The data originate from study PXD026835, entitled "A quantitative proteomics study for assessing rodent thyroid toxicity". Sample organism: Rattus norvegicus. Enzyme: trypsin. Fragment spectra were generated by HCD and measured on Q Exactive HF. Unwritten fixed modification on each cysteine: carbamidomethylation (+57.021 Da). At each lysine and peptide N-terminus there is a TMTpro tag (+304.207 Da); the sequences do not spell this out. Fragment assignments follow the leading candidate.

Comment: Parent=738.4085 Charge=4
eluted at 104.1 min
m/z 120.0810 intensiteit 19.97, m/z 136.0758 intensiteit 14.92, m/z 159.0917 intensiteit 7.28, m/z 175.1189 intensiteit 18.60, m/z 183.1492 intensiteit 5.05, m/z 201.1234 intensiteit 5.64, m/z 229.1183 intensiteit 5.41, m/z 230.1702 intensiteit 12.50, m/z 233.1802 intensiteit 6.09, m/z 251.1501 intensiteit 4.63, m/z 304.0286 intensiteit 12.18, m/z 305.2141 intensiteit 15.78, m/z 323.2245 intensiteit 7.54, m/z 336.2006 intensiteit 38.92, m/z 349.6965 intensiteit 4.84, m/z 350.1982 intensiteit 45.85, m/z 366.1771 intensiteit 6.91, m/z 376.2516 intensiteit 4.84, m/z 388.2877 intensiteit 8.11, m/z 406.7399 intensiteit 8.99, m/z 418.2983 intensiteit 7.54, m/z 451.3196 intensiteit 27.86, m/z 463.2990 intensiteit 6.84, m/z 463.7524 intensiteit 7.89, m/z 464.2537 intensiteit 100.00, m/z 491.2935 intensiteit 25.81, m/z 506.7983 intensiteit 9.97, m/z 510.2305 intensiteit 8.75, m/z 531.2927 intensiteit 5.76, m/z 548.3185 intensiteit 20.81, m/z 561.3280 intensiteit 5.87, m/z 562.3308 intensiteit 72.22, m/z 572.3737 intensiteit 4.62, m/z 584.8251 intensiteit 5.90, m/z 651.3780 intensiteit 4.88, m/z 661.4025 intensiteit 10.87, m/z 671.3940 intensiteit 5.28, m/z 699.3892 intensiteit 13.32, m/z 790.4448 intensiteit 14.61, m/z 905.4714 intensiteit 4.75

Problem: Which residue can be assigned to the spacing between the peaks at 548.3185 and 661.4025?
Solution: The gap comes to 113.0840. The residue that fits is leucine or isoleucine (L/I), residue mass 113.0841.

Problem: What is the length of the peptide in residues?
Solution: 20 amino acid residues.

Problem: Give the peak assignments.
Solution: 136.0758: Imm-Y; 159.0917: Imm-W; 175.1189: y1; 201.1234: int(LD-CO); 229.1183: int(LD); 251.1501: int(HL); 305.2141: whole tag; 350.1982: b3^2+; 366.1771: int(HLD); 406.7399: b4^2+; 463.2990: a1; 464.2537: b5^2+; 491.2935: b1; 531.2927: y4-NH3; 548.3185: y4; 562.3308: b2; 584.8251: b8^2+; 661.4025: y5; 671.3940: a3; 699.3892: b3; 790.4448: y6; 905.4714: y7

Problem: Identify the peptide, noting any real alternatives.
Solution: WAHLDIAGVMTNKDEIPYLR (almost certain, 99%)

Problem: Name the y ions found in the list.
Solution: y1, y4, y5, y6 and y7.

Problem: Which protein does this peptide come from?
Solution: Cytosol aminopeptidase (Lap3, Q68FS4), residues 477 to 496.

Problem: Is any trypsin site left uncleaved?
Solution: 1 found, after K13.

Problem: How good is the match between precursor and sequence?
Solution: Expected m/z 738.4081; deviation +0.6 ppm.